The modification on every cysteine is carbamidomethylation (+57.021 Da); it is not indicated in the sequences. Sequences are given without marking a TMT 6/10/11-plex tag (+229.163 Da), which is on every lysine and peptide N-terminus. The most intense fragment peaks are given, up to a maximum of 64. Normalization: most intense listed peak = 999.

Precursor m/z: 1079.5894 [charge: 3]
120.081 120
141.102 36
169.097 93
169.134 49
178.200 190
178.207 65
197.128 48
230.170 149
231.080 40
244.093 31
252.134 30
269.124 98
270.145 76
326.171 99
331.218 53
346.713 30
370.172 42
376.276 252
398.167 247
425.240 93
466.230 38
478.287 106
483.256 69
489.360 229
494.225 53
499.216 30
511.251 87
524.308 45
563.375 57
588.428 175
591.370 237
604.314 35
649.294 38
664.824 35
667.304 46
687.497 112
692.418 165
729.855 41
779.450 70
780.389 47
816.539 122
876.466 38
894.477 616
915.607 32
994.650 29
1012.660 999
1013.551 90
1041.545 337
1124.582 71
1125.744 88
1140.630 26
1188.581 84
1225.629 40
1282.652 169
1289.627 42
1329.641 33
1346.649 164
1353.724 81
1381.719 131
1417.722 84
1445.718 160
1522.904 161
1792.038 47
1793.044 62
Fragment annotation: imm(F) 120.08, internal-PA-CO 141.10, internal-PA 169.10, internal-VP-CO 169.13, internal-VP 197.13, cleaved tag 230.17, internal-NE 244.09, internal-PAT-H2O 252.13, internal-PGN 269.12, internal-PAT 270.15, internal-PVE 326.17, b1 331.22, internal-TPGN 370.17, y1 376.28, internal-PGNE 398.17, internal-PVEV 425.24, b2 478.29, y2 489.36, internal-PGNEI 511.25, internal-PVEVV 524.31, y8^2 563.38, y3 588.43, b3 591.37, y4 687.50, b4 692.42, b5 779.45, y5 816.54, b6-H2O 876.47, b6 894.48, y6 915.61, y7-H2O 994.65, y7 1012.66, a7 1013.55, b7 1041.55, b8-CH4SO 1124.58, y8 1125.74, b8 1188.58, b9-CH4SO 1225.63, b10-CH4SO 1282.65, b9 1289.63, b10 1346.65, b11-CH4SO 1381.72, a11 1417.72, b11 1445.72, y12 1522.90, y15 1792.04, y15+i 1793.04
Proposed peptides:
1. TFITSDFM(ox)TGVPATPGNEIPVEVVLK	confident, 99%
Modified residues: oxidation on M8
Molecular formula: C142[13C]8H240N30[15N]2O44S
Monoisotopic mass: 3235.7456 Da
Mass error: +0.2 ppm
Share of listed intensity explained: 88%
Cleavages seen: 20 of 25
Protein: GMP synthase [glutamine-hydrolyzing] (Gmps, Q3THK7)
Neutral mass: 3235.746 Da
Order not fixed by the main ion series: P12-T14, P15-E18

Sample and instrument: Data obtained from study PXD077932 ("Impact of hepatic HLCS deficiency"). In terms of species, the sample is from Mus musculus. Sample conditions: run type: fraction series; material: liver; genotype: Hlcs floxed; time: 24 h fasted; tmt mix: eGFP-injected control and iCre-injected Hlcs liver knockout; fraction: 8. Proteolysis: trypsin. The instrument was Orbitrap Fusion Lumos, and the fragmentation method was HCD.